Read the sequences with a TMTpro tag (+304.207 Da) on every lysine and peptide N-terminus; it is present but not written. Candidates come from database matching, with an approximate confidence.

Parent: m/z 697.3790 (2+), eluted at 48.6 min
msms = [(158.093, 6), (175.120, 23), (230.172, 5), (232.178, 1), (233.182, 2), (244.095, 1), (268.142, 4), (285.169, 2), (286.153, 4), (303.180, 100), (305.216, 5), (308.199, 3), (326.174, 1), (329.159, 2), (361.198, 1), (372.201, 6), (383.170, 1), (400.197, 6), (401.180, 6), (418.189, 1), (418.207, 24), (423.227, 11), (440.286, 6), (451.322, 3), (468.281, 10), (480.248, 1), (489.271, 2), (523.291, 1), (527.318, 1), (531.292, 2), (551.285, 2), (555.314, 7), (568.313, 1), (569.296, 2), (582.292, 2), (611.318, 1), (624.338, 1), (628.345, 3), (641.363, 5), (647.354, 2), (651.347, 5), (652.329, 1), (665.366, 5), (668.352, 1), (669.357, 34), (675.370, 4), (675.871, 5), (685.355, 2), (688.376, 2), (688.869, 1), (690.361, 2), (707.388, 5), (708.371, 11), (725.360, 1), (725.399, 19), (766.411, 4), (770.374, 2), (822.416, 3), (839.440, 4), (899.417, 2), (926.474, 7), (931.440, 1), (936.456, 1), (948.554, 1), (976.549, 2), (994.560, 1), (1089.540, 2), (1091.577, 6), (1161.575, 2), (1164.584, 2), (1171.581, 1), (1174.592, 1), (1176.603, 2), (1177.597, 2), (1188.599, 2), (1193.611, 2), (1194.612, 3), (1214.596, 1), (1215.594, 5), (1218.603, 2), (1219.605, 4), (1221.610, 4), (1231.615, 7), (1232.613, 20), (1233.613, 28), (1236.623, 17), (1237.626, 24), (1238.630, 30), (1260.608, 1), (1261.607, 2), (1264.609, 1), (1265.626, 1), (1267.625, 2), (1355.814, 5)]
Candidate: EHGNPSRHR
Match confidence: 0.90
Next best: none found
PTMs: only the fixed ones
Theoretical neutral mass: 1392.7295 Da
Matched intensity: 13%
Bond coverage: 4 of 8
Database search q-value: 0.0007
From protein: Apolipoprotein L6 (Apol6, Q3UN08)
Stretches of unproven order: E1-G3, N4-P5, R7-H8
Annotated peaks: 158.093 is y1-NH3 | 175.120 is y1 | 305.216 is tag ion | 468.281 is y3 | 555.314 is y4 | 628.345 is b3 | 688.376 is parent-H2O++ | 688.869 is parent-NH3++ | 725.360 is b4-NH3 | 766.411 is y6 | 822.416 is b5-NH3 | 839.440 is b5 | 926.474 is b6

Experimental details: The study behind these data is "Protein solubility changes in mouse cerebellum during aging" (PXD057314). The sample comes from Mus musculus. Experimental condition: run type: fraction series; material: cerebellum; fraction: 54. Protease: trypsin. Setup: Orbitrap Exploris 480, HCD.